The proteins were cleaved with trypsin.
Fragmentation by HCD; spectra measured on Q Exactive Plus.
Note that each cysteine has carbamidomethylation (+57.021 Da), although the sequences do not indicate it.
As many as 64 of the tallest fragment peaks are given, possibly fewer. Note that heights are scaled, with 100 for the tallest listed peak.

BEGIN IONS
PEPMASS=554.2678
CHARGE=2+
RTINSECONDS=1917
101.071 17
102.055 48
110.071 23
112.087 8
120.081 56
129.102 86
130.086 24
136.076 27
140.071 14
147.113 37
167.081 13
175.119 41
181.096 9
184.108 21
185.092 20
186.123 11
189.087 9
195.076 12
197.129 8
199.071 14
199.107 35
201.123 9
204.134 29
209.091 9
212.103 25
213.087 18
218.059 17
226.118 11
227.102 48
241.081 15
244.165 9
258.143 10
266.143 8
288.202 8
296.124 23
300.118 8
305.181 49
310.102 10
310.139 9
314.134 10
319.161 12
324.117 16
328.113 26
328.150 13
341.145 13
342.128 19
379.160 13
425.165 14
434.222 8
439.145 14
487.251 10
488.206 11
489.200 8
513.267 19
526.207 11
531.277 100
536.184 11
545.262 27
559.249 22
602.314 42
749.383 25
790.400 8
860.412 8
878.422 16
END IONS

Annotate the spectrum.
mz,ion
147.11,y1 +K
204.13,y2 +G
305.18,y3 +T
434.22,y4 +E
531.28,y5 +P
266.14,y5^2+
602.31,y6 +A
749.38,y7 +F
878.42,y8 +E
129.10,y1-H2O
130.09,y1-NH3
186.12,y2-H2O
513.27,y5-H2O
860.41,y8-H2O
212.10,b2-H2O
213.09,b2-NH3
341.15,b3-H2O
342.13,b3-NH3
489.20,b4-NH3
559.25,b5-H2O
101.07,a1
545.26,p-H2O^2+
199.11,internal-PE-CO
209.09,internal-PE-H2O
227.10,internal-PE
310.14,internal-PET-H2O
328.15,internal-PET
102.06,Imm-E
120.08,Imm-F

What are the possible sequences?
QTEFAPETGK
Match confidence: 99%

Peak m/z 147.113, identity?
Peak m/z 147.113 -> y1: the last residue (K), charge 1+.

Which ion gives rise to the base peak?
For m/z 531.277, the assignment is y5: the last 5 residues (PETGK), charge 1+.